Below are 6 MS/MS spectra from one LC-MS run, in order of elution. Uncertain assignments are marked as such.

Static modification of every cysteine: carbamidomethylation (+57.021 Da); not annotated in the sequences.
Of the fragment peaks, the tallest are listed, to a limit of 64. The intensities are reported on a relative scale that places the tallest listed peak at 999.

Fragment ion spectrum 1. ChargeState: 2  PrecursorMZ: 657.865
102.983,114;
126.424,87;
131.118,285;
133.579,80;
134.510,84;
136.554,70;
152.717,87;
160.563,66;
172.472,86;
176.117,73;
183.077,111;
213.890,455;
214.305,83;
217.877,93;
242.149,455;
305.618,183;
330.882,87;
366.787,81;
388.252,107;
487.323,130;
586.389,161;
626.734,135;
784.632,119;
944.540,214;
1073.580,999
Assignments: y3 +K[Acetyl]AK (388.252); y4 +V (487.323); y5 +V (586.389); y9 (944.540); y10 +E (1073.580); b2 +IQ (242.149)
Best candidate: IQEAGTEVVK[Acetyl]AK 0.80; or IQEAGTEVVKAK[Acetyl] 0.10
The site of the modification is ambiguous.

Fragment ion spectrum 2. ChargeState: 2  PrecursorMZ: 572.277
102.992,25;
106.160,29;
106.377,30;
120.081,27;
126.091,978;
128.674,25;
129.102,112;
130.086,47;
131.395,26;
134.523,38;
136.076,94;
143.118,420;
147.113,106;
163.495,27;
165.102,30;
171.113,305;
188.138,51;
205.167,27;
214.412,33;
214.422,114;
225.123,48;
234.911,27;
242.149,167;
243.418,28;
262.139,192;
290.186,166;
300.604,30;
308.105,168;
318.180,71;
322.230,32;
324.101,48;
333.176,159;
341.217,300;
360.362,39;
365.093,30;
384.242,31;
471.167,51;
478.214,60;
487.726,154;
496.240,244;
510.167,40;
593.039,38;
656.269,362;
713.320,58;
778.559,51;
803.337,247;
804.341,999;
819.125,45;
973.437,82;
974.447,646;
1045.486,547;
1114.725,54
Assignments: y1 +K (147.113); y2 +D (262.139); y3 +A (333.176); y4 +Y (496.240); y5 +C (656.269); y6 +F (803.337); y7 +K[Acetyl] (973.437); b2 +VA (171.113); b3 +K[Acetyl] (341.217); y1-H2O (129.102); y1-NH3 (130.086); a2 (143.118); int(FCY) (471.167); int(K[Acetyl]FC) (478.214); int(CYAD) (510.167); imm. F (120.081); imm. K(ac)-NH3 (126.091); imm. Y (136.076)
Best candidate: VAK[Acetyl]FCYADK 0.99
Elemental formula: C52H78N12O15S

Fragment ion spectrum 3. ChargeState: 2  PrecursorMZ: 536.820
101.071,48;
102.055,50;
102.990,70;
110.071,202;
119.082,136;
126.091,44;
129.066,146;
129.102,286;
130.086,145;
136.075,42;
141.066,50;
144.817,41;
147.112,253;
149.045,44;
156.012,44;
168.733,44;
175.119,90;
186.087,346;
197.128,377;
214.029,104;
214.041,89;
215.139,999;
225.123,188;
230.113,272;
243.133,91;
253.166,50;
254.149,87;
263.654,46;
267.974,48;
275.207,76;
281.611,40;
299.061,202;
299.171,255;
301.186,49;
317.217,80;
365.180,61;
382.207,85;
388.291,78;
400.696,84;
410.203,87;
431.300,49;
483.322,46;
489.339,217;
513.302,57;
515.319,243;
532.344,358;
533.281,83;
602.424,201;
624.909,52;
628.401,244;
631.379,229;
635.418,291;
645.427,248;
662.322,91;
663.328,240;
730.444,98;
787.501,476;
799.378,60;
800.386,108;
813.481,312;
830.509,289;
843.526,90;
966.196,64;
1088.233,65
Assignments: y1 +K (147.112); y2 +K[Acetyl] (317.217); y5 +SNL (631.379); y6 +V (730.444); y7 +L (843.526); b2 +TQ (230.113); y1-H2O (129.102); y1-NH3 (130.086); imm. Q (101.071); imm. K(ac)-NH3 (126.091)
Best candidate: TQLVSNLK[Acetyl]K 0.90
Elemental formula: C47H85N13O15

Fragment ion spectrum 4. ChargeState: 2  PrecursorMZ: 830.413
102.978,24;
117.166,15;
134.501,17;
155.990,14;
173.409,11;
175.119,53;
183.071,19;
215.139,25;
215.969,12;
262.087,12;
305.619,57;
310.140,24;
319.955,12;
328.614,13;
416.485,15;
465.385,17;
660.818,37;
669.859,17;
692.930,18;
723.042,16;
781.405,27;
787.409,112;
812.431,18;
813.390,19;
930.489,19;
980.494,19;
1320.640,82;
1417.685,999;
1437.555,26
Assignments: y1 +R (175.119); y5 (781.405); y7 +AQ (980.494); y10 +PDQ (1320.640); y10(2+) (660.818); y11 +P (1417.685); a2 (215.139); int(PPD) (310.140)
Best candidate: ELPPDQAQYCIK[Acetyl]R 0.90
Elemental formula: C72H114N20O23S

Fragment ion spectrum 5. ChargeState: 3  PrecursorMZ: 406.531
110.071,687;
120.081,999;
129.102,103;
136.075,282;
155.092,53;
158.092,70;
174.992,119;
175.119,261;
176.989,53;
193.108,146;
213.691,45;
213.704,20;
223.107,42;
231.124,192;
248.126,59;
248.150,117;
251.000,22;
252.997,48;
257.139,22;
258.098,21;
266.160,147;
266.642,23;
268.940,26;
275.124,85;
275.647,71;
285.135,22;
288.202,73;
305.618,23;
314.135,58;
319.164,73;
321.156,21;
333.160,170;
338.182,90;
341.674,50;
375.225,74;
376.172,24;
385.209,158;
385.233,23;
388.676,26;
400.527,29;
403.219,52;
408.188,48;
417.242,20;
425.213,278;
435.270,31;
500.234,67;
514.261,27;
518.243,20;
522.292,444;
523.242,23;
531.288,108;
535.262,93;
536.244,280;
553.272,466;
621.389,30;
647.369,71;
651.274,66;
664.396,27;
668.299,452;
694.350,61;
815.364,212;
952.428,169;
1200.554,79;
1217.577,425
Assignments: y1 +R (175.119); y2 +Y (338.182); y3 +S (425.213); y4 +Q (553.272); y5 +D (668.299); y6 +F (815.364); y6(2+) (408.188); y7 +H (952.428); b2 +HK (266.160); b3 +H (403.219); b4(2+) +F (275.647); b5(2+) +D (333.160); y1-NH3 (158.092); y2-NH3 (321.156); y4-H2O (535.262); y4-NH3 (536.244); y5-NH3 (651.274); b2-H2O (248.150); b3-H2O (385.209); b3-H2O(2+) (193.108); b4-H2O(2+) (266.642); b6-NH3(2+) (388.676); a3 (375.225); p-H2O(3+) (400.527); p (1217.577); int(HF-CO) (257.139); int(HF) (285.135); imm. H (110.071); imm. F (120.081); imm. Y (136.075)
Best candidate: HKHFDQSYR 0.99
Elemental formula: C54H76N18O15

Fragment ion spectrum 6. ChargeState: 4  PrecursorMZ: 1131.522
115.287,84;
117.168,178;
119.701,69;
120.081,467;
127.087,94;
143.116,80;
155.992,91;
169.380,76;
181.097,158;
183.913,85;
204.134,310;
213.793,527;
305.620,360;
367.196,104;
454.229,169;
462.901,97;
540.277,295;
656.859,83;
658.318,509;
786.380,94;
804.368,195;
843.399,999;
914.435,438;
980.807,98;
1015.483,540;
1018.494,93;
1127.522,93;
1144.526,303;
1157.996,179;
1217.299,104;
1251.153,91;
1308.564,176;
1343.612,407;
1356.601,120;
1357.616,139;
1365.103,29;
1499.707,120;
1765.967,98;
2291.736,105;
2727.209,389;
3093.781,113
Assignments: y2 +GK (204.134); y3 +Y (367.196); y4 +S (454.229); y6 +GF (658.318); y7 +Q (786.380); y8 +G (843.399); y9 +A (914.435); y10 +T (1015.483); y11 +E (1144.526); y15 (1499.707); b6 (804.368); b22 (2727.209); int(PTVGGQ) (540.277); imm. F (120.081); imm. K(ac) (143.116)
Best candidate: FIYENHPDVFSDSSMDHFQK[Acetyl]FLPTVGGQLETAGQGFSYGK 0.90
Elemental formula: C206H292N50O64S

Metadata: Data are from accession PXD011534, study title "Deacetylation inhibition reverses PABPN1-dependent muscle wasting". This sample is of Mus musculus origin. The proteins had been digested by trypsin. Instrument of acquisition: Q Exactive.